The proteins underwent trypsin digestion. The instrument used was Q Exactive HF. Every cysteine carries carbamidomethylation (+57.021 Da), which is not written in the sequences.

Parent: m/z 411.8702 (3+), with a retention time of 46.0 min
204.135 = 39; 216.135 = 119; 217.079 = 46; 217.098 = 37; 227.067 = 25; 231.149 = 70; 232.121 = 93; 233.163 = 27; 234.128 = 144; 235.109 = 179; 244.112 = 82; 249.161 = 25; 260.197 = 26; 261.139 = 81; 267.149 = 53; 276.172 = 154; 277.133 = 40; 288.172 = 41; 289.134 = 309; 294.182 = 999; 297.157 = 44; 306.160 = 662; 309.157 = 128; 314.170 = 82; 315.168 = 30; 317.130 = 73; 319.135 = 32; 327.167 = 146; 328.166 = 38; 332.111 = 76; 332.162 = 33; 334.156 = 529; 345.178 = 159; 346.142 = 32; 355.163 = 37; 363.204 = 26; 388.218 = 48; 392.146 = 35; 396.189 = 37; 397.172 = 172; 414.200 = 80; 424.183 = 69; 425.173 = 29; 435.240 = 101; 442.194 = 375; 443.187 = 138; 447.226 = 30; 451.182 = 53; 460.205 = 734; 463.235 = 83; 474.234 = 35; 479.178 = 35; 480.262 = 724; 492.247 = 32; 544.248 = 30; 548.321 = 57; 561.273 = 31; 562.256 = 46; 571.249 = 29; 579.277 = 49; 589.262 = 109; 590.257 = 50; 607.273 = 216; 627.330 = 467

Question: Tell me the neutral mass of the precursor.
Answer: By the relation M = (m/z − 1.00728) × 3, M is 1232.589 Da.

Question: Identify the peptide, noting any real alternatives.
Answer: KSEN[Deamidated]FFWFK
ID confidence: 0.98

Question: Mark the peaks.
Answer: 216.135 b2 | 232.121 y3-NH3++ | 276.172 y2-H2O | 294.182 y2 | 306.160 internal FW-CO | 314.170 y4++ | 327.167 b3-H2O | 332.111 internal SEN[Deamidated] | 334.156 internal FW | 345.178 b3 | 392.146 internal EN[Deamidated]F | 442.194 b4-H2O | 460.205 b4 | 463.235 y3-NH3 | 479.178 internal SEN[Deamidated]F | 480.262 y3 | 544.248 b8++ | 579.277 a5 | 589.262 b5-H2O | 607.273 b5 | 627.330 y4

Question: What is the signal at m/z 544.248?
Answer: Ion: b8++. m/z: 544.248. Corresponds to the first 8 residues (KSENFFWF), charge 2+.